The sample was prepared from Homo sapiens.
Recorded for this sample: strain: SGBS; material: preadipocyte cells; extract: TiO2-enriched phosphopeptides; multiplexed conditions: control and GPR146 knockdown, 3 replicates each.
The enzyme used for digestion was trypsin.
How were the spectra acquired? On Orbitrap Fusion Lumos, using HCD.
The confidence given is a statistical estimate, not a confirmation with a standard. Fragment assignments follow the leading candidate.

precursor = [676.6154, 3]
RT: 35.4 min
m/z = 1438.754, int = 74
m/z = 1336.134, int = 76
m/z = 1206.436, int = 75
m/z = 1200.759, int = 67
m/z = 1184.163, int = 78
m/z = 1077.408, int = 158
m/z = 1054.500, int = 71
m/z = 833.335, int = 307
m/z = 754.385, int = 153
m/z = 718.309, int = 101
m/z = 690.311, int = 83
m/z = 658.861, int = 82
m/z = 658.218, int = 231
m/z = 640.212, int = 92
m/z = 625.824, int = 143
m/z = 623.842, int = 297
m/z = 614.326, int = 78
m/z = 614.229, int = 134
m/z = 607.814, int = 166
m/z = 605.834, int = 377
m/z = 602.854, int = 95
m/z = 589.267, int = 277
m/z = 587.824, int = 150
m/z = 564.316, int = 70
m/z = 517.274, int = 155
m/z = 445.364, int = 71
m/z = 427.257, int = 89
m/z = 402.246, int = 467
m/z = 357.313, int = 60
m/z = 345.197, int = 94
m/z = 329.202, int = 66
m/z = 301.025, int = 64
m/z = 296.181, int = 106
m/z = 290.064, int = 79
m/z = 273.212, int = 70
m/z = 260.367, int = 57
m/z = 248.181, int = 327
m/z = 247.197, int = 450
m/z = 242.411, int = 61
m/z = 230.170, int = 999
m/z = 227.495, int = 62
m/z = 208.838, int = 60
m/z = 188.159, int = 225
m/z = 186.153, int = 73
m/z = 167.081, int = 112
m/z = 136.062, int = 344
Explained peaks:
cleaved tag: 230.170
b1: 345.197
y4: 402.246
y5: 517.274
b3: 589.267
y6: 614.326
a4: 690.311
b4: 718.309
y8-H3PO4: 754.385
b5: 833.335
b7: 1077.408
Proposed peptides:
- (+229.16)-DEDEDEDVAS(+79.97)PDGLGR - confident
Modified residues: a TMT 6/10/11-plex tag on the N-terminus and phosphorylation on S10; Mass error: +1.8 ppm; Explained intensity: 38%; Protein: Zinc finger and BTB domain-containing protein 7A (ZBTB7A, O95365)